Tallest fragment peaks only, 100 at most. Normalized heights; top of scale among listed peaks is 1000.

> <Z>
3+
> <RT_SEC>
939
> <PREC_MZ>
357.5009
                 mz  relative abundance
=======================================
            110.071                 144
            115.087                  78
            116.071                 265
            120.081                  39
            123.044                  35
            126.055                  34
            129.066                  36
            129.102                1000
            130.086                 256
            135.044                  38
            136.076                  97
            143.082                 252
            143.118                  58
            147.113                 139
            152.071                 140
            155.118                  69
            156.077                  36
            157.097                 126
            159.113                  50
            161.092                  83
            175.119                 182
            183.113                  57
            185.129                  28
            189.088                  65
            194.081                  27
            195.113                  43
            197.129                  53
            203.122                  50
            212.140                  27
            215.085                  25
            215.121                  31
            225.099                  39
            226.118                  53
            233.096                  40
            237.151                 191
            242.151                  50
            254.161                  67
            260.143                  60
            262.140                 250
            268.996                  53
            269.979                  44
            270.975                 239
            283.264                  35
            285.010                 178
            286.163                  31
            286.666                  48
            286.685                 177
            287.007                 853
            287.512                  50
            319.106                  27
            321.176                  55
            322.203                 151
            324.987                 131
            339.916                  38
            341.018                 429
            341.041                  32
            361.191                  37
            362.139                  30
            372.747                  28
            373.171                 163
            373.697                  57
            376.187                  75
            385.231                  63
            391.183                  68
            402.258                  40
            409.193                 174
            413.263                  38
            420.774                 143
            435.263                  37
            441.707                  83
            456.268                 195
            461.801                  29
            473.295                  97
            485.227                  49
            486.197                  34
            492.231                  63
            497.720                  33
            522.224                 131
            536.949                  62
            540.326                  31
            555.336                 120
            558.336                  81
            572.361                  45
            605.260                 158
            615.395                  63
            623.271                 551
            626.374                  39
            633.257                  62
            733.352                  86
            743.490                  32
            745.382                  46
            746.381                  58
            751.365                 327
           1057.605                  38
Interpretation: STMKTMEDK (confident, 99%)
PTMs: none | Molecular formula: C42H75N11O17S2 | Monoisotopic mass: 1069.4784 Da | Matched intensity: 34% | Bonds covered: 8 of 8 | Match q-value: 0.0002 | Protein match: E2F-associated phosphoprotein (EAPP, Q56P03) | Protein positions: 71-79 | Order not shown by the fragments: none
Identified fragments: 147.113 -> y1 | 262.140 -> y2 | 391.183 -> y3 | 522.224 -> y4 | 623.271 -> y5 | 751.365 -> y6 | 376.187 -> y6^2+ | 441.707 -> y7^2+ | 492.231 -> y8^2+ | 189.088 -> b2 | 129.102 -> y1-H2O | 130.086 -> y1-NH3 | 373.171 -> y3-H2O | 605.260 -> y5-H2O | 733.352 -> y6-H2O | 161.092 -> a2 | 361.191 -> int. TMK | 362.139 -> int. TME

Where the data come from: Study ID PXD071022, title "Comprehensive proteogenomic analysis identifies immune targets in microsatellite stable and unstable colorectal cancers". The specimen is from Homo sapiens. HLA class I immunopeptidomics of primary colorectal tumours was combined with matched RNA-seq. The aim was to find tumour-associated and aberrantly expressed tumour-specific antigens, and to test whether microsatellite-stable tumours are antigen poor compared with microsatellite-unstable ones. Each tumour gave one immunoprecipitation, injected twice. The samples were not digested with a protease. MS used: Orbitrap Ascend.